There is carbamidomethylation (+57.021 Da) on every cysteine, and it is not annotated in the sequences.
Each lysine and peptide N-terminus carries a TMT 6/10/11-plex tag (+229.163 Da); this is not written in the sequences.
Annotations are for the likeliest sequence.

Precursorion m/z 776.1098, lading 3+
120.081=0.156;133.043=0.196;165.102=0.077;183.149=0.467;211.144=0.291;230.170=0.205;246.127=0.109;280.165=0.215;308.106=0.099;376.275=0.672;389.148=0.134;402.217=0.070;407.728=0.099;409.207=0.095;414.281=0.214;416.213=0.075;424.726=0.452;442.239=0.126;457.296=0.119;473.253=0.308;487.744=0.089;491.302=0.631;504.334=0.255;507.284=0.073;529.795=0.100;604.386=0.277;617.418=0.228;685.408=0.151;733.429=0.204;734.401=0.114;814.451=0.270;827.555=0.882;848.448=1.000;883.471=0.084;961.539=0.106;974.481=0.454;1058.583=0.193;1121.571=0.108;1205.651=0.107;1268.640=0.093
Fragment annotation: 376.275 y1; 504.334 y2; 617.418 y3; 827.555 y5; 414.281 y5^2; 402.217 b2; 685.408 b5; 814.451 b6; 974.481 b7; 133.043 Imm-C(cam); 230.170 tag ion
First choice: GDLGLECPLSEVPIIQK (prob. 99%)
Monoisotopic mass: 2325.3020 Da
Intensity explained: 37%
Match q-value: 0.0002
Precursor neutral mass: 2325.308 Da
Likely also present: VQYNNPLFCLDEIDK (3+, m/z 776.08): 457.296 b2; 491.302 y2; 604.386 y3; 733.429 y4; 734.401 b4; 848.448 b5; 961.539 y6; 1058.583 b7; 1121.571 y7; 1205.651 b8; 1268.640 y8

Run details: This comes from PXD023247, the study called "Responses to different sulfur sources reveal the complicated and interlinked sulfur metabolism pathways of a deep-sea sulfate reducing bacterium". The material is from Oceanidesulfovibrio marinus. Experimental condition: run type: fraction series; strain: CS1; material: cells. Protein cleavage by trypsin. Precursors were fragmented using HCD; instrument: Q Exactive Plus.